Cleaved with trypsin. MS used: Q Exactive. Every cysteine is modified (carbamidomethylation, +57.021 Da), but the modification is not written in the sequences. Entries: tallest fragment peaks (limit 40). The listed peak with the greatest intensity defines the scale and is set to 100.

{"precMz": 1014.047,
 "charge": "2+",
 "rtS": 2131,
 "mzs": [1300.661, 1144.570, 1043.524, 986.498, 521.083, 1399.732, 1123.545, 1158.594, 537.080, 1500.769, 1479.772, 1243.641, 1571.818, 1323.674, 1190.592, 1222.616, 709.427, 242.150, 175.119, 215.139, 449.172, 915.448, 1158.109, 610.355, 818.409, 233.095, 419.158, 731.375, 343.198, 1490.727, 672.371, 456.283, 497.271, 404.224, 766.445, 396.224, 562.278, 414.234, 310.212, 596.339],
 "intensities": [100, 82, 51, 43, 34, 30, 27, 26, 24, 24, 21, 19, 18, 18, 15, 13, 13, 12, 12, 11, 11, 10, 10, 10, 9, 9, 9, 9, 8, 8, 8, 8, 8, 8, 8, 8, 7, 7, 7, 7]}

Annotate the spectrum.
y(1)+ +R at 175.119 | y(3)+ +TQ at 404.224 | y(7)+ at 731.375 | y(8)+ +S at 818.409 | y(10)+ +PA at 986.498 | y(11)+ +G at 1043.524 | y(12)+ +T at 1144.570 | y(13)+ +V at 1243.641 | y(14)+ +G at 1300.661 | y(15)+ +V at 1399.732 | y(16)+ +T at 1500.769 | y(17)+ +A at 1571.818 | b(2)+ +LT at 215.139 | b(4)+ +LQ at 456.283 | b(3)-H2O+ at 310.212 | b(6)-H2O+ at 610.355 | b(7)-H2O+ at 709.427 | b(8)-H2O+ at 766.445 | int(LQ) at 242.150 | int(TLQ) at 343.198 | int(TLQA) at 414.234

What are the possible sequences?
LTLQATVGVTGPASGAAQTQR
Est. probability: 99%

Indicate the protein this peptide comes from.
Lipid A deacylase LpxR family protein (MXAN_3807, Q1D5T4), residues 138 to 158.

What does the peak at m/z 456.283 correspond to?
The ion b(4)+ gives the peak at m/z 456.283; it corresponds to the first 4 residues (LTLQ), charge 1+.